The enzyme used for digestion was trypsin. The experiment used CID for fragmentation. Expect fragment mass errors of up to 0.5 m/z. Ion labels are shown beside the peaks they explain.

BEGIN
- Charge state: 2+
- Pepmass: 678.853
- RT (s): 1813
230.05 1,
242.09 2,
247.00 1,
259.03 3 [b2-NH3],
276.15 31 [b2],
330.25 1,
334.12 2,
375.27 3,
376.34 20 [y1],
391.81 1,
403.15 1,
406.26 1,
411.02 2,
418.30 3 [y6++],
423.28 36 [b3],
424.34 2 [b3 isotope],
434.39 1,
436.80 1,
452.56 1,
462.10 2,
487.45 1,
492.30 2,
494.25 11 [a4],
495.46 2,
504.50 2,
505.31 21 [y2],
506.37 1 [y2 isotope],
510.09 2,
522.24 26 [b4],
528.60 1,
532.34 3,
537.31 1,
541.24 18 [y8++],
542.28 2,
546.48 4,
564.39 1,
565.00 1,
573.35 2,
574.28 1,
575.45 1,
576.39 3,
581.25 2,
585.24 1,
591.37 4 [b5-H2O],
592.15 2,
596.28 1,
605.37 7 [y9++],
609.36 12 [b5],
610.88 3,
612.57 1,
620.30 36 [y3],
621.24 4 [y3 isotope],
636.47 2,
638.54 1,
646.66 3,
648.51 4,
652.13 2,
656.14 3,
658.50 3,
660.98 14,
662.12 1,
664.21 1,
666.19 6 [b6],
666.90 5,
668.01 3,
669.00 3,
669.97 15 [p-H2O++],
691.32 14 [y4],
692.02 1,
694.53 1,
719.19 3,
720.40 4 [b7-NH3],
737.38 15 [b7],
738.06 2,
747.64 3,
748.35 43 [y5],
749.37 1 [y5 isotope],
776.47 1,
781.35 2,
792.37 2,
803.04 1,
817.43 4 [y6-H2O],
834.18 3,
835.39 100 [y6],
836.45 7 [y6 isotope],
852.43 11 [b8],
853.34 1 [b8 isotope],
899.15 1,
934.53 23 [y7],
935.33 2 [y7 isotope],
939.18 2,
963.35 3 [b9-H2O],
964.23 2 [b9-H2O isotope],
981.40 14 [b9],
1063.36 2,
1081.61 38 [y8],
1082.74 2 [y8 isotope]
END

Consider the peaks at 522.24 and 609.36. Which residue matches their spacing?
It works out to 87.12, which fits serine (S) (residue mass 87.03).

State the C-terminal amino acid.
Lysine (K).

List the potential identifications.
FQFVSGADEK(+229.16) [near certain]